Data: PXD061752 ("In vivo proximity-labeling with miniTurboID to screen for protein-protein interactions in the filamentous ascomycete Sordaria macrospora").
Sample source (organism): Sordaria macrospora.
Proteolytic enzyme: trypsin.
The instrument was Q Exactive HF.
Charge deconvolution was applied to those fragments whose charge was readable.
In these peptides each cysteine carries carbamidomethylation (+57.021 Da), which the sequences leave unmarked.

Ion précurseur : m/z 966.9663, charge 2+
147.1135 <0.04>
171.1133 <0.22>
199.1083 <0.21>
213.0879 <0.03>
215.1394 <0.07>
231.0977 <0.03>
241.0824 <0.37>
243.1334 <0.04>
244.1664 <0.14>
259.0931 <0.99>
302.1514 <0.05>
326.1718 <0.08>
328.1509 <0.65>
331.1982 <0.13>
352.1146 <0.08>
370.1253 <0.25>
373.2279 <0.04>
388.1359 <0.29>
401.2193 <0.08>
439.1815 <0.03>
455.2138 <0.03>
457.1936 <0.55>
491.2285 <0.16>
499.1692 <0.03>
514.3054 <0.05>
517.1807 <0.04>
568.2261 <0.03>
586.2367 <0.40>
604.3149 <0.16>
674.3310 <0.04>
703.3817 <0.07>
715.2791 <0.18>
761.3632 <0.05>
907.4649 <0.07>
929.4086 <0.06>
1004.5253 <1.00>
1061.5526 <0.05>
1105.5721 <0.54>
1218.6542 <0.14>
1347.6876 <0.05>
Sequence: [Formyl]-GIEEEEITPGFVLCSPK (highly likely)
Modified residues: formylation on the N-terminus
Theoretical neutral mass: 1931.9186 Da
Mass error: -0.3 ppm
Explained intensity: 95%
Bond coverage: 14 of 16
Protein match: Elongation factor 1-alpha (SMACR_03426, A0A8S8ZCE2)
Residues whose order the peaks leave open: G1-I2, G10-F11
Ions assigned:
1004.53 → y9
259.09 → internal EE
328.15 → b3
457.19 → b4
1105.57 → y10
586.24 → b5
241.08 → internal EE-18
388.14 → internal EEE
370.13 → internal EEE-18
171.11 → a2
199.11 → b2
715.28 → b6
604.31 → y5
491.23 → y4
1218.65 → y11
244.17 → y2
331.20 → y3
401.22 → internal PGFV
703.38 → y6
907.46 → y8
215.14 → internal IT
929.41 → b8
514.31 → internal PGFVL
302.15 → internal PGF
1347.69 → y12
517.18 → internal EEEE
674.33 → internal PGFVLC
147.11 → y1
243.13 → internal IE
231.10 → internal EE-28
439.18 → b4-18
568.23 → b5-18